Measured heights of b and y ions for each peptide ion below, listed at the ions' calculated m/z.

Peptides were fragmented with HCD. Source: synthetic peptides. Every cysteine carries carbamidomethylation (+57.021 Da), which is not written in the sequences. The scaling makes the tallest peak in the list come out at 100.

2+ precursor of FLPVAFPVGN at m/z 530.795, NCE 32
- 133.06 (42) y1
- 190.08 (59) y2
- 261.16 (20) b2
- 289.15 (10) y3
- 358.21 (10) b3
- 386.20 (100) y4
- 457.28 (6) b4
- 528.32 (22) b5
- 533.27 (22) y5
- 675.39 (23) b6
- 772.44 (3) b7
- 800.43 (9) y8

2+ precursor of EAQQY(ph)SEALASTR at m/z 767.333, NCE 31
- 175.12 (16) y1
- 201.09 (3) b2
- 276.17 (15) y2
- 329.15 (8) b3
- 363.20 (70) y3
- 434.24 (95) y4
- 457.20 (3) b4
- 547.32 (52) y5
- 603.26 (20) y10^2
- 618.36 (51) y6
- 667.29 (15) y11^2
- 700.23 (2) b5
- 747.40 (27) y7
- 834.43 (100) y8
- 987.35 (4) b8
- 1077.46 (75) y9
- 1100.43 (3) b9
- 1205.52 (19) y10

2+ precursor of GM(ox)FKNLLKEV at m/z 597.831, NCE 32
- 118.09 (13) y1
- 205.06 (60) b2
- 247.13 (18) y2
- 352.13 (18) b3
- 375.22 (81) y3
- 422.27 (6) y7^2
- 474.77 (3) b8^2
- 480.23 (9) b4
- 488.31 (15) y4
- 495.80 (18) y8^2
- 539.29 (94) b9^2
- 569.32 (4) y9^2
- 594.27 (25) b5
- 601.39 (7) y5
- 707.35 (72) b6
- 715.43 (19) y6
- 820.44 (100) b7
- 843.53 (18) y7
- 948.53 (12) b8
- 990.60 (21) y8
- 1077.58 (1) b9

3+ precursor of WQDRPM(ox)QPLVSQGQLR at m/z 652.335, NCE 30
- 175.12 (7) y1
- 315.15 (6) b2
- 344.69 (1) y6^2
- 415.68 (6) b6^2
- 473.28 (24) y4
- 479.71 (28) b7^2
- 499.29 (10) y9^2
- 528.24 (18) b8^2
- 584.78 (15) b9^2
- 586.27 (4) b4
- 601.34 (18) y5
- 634.32 (7) b10^2
- 688.37 (100) y6
- 763.42 (4) y13^2
- 787.44 (75) y7
- 820.93 (29) y14^2
- 830.36 (8) b6
- 884.96 (24) y15^2
- 900.53 (12) y8
- 958.42 (28) b7
- 997.58 (27) y9
- 1168.56 (6) b9

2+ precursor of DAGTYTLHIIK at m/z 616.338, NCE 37
- 147.11 (51) y1
- 187.07 (100) b2
- 244.09 (47) b3
- 260.20 (32) y2
- 345.14 (16) b4
- 373.28 (23) y3
- 444.27 (7) y7^2
- 494.79 (2) y8^2
- 510.34 (46) y4
- 523.31 (2) y9^2
- 609.25 (2) b6
- 623.42 (25) y5
- 722.34 (4) b7
- 724.47 (47) y6
- 859.39 (11) b8
- 887.53 (37) y7
- 972.48 (4) b9
- 988.58 (7) y8
- 1045.60 (19) y9

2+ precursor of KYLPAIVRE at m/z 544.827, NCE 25
- 292.17 (12) b2
- 342.71 (5) y6^2
- 399.25 (8) y7^2
- 405.25 (35) b3
- 587.35 (2) y5
- 684.40 (100) y6
- 797.49 (38) y7
- 960.55 (35) y8

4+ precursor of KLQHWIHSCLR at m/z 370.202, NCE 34
- 175.12 (73) y1
- 224.62 (5) y3^2
- 242.19 (5) b2
- 268.14 (5) y4^2
- 288.20 (45) y2
- 336.67 (75) y5^2
- 347.20 (2) b5^2
- 370.19 (11) y8^3
- 370.24 (9) b3
- 393.21 (14) y6^2
- 448.23 (43) y3
- 450.57 (7) y10^3
- 472.27 (2) b7^2
- 486.25 (16) y7^2
- 507.30 (7) b4
- 535.27 (100) y4
- 554.78 (20) y8^2
- 672.32 (52) y5
- 785.41 (25) y6
- 971.49 (11) y7

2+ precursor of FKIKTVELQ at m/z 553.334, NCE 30
- 147.08 (100) y1
- 260.16 (23) y2
- 276.17 (24) b2
- 389.25 (10) b3
- 423.76 (4) b7^2
- 480.30 (8) b8^2
- 517.35 (3) b4
- 717.41 (9) y6
- 830.50 (32) y7
- 846.51 (19) b7
- 959.59 (37) b8

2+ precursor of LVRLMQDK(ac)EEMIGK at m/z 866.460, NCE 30
- 147.11 (21) y1
- 204.13 (100) y2
- 213.16 (3) b2
- 317.22 (44) y3
- 369.26 (10) b3
- 448.26 (18) y4
- 482.34 (4) b4
- 513.79 (15) b8^2
- 577.30 (19) y5
- 578.31 (32) b9^2
- 613.39 (10) b5
- 642.83 (80) b10^2
- 706.34 (5) y6
- 708.35 (18) b11^2
- 741.44 (16) b6
- 760.38 (4) y12^2
- 856.47 (46) b7
- 876.45 (19) y7
- 1026.58 (18) b8
- 1119.54 (3) y9
- 1155.62 (26) b9
- 1284.66 (61) b10
- 1415.70 (72) b11
- 1528.79 (56) b12
- 1585.81 (17) b13

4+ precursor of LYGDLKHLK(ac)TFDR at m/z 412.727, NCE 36
- 175.12 (94) y1
- 219.11 (1) y3^2
- 277.15 (7) b2
- 290.15 (22) y2
- 334.18 (1) b3
- 354.69 (4) y5^2
- 400.57 (5) y9^3
- 411.23 (4) y6^2
- 437.21 (37) y3
- 438.91 (1) y10^3
- 449.20 (3) b4
- 457.92 (1) y11^3
- 479.76 (85) y7^2
- 538.26 (91) y4
- 543.81 (22) y8^2
- 600.35 (14) y9^2
- 657.86 (6) y10^2
- 686.37 (19) y11^2
- 708.37 (88) y5
- 821.45 (100) y6
- 827.44 (4) b7
- 958.51 (87) y7
- 1086.61 (8) y8